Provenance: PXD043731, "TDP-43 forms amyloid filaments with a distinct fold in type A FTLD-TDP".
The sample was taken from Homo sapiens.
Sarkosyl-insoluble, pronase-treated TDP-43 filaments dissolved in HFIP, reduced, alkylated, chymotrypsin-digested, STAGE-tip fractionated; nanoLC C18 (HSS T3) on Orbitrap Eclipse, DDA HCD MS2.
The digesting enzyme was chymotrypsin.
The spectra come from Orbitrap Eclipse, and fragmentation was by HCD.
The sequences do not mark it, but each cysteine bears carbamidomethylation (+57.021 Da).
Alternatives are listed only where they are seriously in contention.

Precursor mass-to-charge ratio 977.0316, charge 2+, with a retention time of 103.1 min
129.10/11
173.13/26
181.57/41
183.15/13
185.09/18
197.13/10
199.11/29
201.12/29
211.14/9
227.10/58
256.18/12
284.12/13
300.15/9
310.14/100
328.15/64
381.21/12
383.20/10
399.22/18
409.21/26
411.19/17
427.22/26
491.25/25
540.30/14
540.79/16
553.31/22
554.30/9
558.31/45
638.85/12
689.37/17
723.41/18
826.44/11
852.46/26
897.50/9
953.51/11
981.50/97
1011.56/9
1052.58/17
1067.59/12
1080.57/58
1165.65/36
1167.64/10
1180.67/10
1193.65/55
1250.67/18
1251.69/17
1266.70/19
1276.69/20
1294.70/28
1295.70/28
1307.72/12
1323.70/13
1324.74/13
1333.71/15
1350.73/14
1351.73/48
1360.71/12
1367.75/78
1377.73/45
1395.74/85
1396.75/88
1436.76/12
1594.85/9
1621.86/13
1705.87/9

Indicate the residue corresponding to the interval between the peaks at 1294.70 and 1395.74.
The spacing of 101.04 matches threonine (T), whose residue mass is 101.05.

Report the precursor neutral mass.
The expression (m/z − 1.00728) × 2 evaluates to 1952.049 Da.

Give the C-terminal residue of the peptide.
L/I = leucine or isoleucine.

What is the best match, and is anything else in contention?
* RVPAEGLEEVLTTPETVL - near certain

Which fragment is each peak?
256.18 -> b2, 300.15 -> internal EGL, 310.14 -> internal TPE-18, 328.15 -> internal TPE, 427.22 -> internal PETV, 491.25 -> b9^2, 540.30 -> y5-18, 540.79 -> b10^2, 553.31 -> b5, 558.31 -> y5, 638.85 -> b12-18^2, 689.37 -> b13-18^2, 723.41 -> b7, 852.46 -> b8, 953.51 -> a9, 981.50 -> b9, 1052.58 -> a10, 1080.57 -> b10, 1165.65 -> a11, 1193.65 -> b11, 1266.70 -> a12, 1276.69 -> b12-18, 1294.70 -> b12, 1295.70 -> b12+i, 1367.75 -> a13, 1377.73 -> b13-18, 1395.74 -> b13, 1396.75 -> b13+i, 1621.86 -> b15, 1705.87 -> b16-17

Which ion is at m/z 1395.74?
It is b13 at m/z 1395.74: the first 13 residues (RVPAEGLEEVLTT), charge 1+.

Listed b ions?
b2, b5, b7, b8, b9, b10, b11, b12, b13 and b15.

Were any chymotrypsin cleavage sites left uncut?
2 missed: after L7 and L11.

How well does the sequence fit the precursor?
Since the calculated m/z is 977.0306, the error works out to +1.0 ppm.